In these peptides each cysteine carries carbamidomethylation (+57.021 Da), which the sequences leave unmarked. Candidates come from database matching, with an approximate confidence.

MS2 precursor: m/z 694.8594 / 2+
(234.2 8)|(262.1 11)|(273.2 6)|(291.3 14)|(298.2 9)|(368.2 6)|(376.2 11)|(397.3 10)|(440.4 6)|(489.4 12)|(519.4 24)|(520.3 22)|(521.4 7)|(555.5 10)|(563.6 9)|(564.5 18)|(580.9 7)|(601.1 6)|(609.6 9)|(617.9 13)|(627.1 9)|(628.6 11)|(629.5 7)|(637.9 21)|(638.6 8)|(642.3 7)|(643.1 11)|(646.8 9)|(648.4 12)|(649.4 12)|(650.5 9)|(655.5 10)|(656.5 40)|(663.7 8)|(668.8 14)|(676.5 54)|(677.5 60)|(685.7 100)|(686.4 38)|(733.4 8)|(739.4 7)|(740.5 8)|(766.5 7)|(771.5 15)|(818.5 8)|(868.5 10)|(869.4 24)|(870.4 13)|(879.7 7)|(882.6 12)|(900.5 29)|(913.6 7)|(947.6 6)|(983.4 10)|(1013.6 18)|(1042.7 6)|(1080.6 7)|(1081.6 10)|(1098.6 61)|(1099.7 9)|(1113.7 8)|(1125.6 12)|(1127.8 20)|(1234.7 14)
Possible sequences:
* NFNIEDHIDK(+8)K(+8) [0.99]
Mods: a heavy SILAC label on K10 and a heavy SILAC label on K11
Intensity explained: 49%
Neutral mass: 1387.704 Da
Residues the ladder does not order: none
Labelled peaks: p-H2O^2 685.7; b9 1098.6; y5 656.5; y7 900.5; y4 519.4; y10^2 637.9; y9 1127.8; y9^2 564.5; y8 1013.6; y6 771.5; b10 1234.7; y2 291.3; b10^2 617.9; b4 489.4; y7-H2O 882.6; b2 262.1; b3 376.2; y9-H2O^2 555.5; b8 983.4; b9 iso1 1099.7; a2 234.2; b6 733.4; b9-H2O 1080.6; y2-H2O 273.2

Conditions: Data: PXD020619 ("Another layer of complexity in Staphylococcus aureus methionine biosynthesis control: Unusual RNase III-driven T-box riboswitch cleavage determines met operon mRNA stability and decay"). The origin of the sample is Staphylococcus aureus subsp. aureus str. Newman. Protein cleavage by trypsin. Precursor fragmentation: CID. Low-resolution MS/MS; allow 0.5 m/z on fragment masses.